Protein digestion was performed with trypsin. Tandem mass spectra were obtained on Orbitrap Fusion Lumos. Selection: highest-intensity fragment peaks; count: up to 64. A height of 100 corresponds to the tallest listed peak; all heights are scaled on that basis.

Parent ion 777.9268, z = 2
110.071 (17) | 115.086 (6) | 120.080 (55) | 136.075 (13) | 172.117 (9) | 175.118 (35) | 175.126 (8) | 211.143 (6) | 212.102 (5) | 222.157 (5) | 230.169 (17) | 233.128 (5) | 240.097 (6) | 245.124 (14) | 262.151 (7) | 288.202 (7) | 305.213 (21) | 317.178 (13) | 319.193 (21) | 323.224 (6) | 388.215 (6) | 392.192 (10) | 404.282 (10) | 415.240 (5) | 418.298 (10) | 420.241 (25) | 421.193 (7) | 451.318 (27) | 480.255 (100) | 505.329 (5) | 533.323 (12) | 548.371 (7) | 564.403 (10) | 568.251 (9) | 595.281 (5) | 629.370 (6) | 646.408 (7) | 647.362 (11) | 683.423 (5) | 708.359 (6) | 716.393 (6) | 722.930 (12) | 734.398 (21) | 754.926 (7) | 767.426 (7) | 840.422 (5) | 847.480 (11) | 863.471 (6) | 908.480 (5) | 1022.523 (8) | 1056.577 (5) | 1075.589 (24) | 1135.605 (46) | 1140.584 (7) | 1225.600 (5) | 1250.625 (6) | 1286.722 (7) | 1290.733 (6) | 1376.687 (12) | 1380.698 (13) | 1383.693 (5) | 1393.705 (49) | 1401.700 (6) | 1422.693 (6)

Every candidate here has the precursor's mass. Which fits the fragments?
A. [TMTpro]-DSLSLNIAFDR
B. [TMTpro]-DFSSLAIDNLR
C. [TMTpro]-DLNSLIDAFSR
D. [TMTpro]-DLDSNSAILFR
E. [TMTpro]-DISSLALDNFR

C, peptide [TMTpro]-DLNSLIDAFSR.

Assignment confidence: firm
Assignments: 175.118 (y1) | 262.151 (y2) | 480.255 (y4) | 595.281 (y5) | 708.359 (y6) | 908.480 (y8) | 1022.523 (y9) | 1135.605 (y10) | 420.241 (b1) | 533.323 (b2) | 647.362 (b3) | 734.398 (b4) | 847.480 (b5) | 1075.589 (b7) | 245.124 (y2-NH3) | 392.192 (y3-NH3) | 716.393 (b4-H2O) | 505.329 (a2) | 120.080 (imm F) | 305.213 (whole tag)